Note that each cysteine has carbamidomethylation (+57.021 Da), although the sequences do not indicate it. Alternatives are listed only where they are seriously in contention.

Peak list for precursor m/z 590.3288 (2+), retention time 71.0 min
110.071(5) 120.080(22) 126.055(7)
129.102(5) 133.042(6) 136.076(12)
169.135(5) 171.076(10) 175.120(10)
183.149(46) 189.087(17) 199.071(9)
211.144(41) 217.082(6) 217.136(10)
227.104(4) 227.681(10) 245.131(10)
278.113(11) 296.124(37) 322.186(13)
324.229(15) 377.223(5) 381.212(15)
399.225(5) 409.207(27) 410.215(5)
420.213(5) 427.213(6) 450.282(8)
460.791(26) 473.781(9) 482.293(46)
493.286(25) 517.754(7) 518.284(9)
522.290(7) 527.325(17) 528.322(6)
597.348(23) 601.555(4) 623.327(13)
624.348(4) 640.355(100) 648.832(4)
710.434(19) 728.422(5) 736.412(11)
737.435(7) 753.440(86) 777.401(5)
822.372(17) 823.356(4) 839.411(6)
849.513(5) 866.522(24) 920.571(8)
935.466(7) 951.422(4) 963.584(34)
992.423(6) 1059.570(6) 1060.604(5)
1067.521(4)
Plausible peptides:
  ESPLLFK(carb)FR (90%)
Modifications: carbamylation on K7 | Molecular formula: C56H86N14O14 | Calculated mass: 1178.6448 Da | Precursor error: -1.5 ppm | Bond coverage: 7 of 8 | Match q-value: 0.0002 | Protein: Moesin (MSN, P26038) | Residues: 73-81 | Precursor neutral mass: 1178.643 Da | Residues the ladder does not order: E1-S2
Marked peaks:
120.080  immonium F
175.120  y1
183.149  int(PL-28)
189.087  a2
199.071  b2-18
211.144  int(PL)
217.082  b2
296.124  b3-18
322.186  y2
324.229  int(PLL)
377.223  y5^2
399.225  a4
409.207  b4-18
427.213  b4
473.781  y7-17^2
482.293  y7^2
493.286  y3
522.290  b5-18
623.327  y4-17
640.355  y4
736.412  y5-17
753.440  y5
866.522  y6
963.584  y7

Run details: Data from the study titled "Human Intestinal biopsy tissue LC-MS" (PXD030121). Material from Homo sapiens was analysed. Recorded for this sample: material: colon biopsy tissue; clinical group: severe ulcerative colitis; treatment: none (no infliximab history). Cleaved with trypsin. Tandem mass spectra were obtained on Orbitrap Exploris 480 by means of HCD fragmentation.